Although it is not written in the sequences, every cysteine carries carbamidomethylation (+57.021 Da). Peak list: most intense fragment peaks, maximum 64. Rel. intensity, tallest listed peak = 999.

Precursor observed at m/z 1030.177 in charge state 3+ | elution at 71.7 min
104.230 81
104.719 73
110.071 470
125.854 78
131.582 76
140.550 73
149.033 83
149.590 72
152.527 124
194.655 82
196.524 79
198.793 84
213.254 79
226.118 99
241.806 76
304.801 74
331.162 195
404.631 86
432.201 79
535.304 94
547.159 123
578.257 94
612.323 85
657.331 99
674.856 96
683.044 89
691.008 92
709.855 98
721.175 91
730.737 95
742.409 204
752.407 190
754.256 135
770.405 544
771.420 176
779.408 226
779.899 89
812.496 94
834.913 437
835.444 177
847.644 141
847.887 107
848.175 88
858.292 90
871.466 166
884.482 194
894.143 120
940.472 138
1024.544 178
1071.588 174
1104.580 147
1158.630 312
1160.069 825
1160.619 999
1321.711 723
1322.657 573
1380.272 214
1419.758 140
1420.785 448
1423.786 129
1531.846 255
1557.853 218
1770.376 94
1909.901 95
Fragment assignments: 110.071 [H immonium] | 226.118 [b2-18] | 331.162 [b3] | 657.331 [b6] | 709.855 [b13^2] | 742.409 [a7] | 752.407 [b7-18] | 770.405 [b7] | 834.913 [b15^2] | 871.466 [y15^2] | 1160.069 [y20^2] | 1322.657 [y23-17^2]
Proposed peptides:
* KDSPQTIPTYTDALHVYSTVEGYIAYR (prob. 0.60)
Neutral mass: 3087.509 Da

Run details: The sample analysed here came from Homo sapiens. Which fragmentation method? HCD.